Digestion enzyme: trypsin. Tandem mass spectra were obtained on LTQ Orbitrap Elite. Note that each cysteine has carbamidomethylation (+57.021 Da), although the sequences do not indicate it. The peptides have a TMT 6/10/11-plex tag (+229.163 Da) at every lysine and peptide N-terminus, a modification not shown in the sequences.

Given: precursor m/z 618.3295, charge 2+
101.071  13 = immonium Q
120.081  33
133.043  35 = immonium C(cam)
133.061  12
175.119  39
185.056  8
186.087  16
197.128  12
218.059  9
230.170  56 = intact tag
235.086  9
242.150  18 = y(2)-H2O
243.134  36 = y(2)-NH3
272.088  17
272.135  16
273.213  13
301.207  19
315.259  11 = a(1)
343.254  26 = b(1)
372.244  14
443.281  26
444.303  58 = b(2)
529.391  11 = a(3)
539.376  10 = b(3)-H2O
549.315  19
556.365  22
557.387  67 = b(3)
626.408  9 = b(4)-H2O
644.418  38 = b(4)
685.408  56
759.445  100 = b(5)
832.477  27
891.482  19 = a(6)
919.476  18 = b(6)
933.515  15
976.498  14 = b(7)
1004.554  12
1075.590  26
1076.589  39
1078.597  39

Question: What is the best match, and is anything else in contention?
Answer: ITISDCGQL
Probability correct: 0.99

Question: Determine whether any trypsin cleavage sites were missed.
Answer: Zero.

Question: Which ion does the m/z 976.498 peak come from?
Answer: Ion: b(7). m/z: 976.498. Corresponds to the first 7 residues (ITISDCG), charge 1+.

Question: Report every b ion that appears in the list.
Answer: b1, b2, b3, b4, b5, b6 and b7.